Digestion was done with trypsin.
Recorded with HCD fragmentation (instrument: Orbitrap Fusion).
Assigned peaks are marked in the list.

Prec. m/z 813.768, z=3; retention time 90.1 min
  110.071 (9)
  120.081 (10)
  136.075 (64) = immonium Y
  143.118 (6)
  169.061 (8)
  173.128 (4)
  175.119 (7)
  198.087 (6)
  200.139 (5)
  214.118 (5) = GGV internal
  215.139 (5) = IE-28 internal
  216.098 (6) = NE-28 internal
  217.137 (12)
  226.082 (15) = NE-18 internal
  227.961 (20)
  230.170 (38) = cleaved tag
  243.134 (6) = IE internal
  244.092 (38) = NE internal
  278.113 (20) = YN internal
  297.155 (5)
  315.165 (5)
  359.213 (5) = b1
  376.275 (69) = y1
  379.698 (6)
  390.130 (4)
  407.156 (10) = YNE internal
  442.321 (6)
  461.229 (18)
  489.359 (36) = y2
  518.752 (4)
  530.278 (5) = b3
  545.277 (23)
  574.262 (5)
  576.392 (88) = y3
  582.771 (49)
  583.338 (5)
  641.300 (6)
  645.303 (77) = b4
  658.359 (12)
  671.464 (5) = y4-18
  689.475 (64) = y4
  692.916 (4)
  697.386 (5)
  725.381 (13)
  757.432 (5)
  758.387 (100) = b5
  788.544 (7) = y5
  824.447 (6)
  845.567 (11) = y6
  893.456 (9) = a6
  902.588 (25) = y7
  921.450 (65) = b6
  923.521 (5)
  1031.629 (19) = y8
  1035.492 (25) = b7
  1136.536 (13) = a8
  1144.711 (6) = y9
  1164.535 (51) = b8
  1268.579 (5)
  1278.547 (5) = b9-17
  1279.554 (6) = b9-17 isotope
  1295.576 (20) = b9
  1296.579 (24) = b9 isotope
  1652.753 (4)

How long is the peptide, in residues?
18 amino acid residues.

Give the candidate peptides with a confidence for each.
#1 [+229.1629]-EGNDLYNEMIEGGVISLK[+229.1629] (secure, 99%)

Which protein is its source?
ATP synthase subunit beta, mitochondrial (ATPsynbeta, Q05825), residues 219 to 236; the same sequence is also encoded elsewhere (other genes: 1).

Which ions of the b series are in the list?
b1, b3, b4, b5, b6, b7, b8 and b9.

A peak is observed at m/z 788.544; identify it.
The m/z 788.544 peak is y5, meaning the last 5 residues (VISLK), charge 1+.

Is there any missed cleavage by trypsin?
None were missed.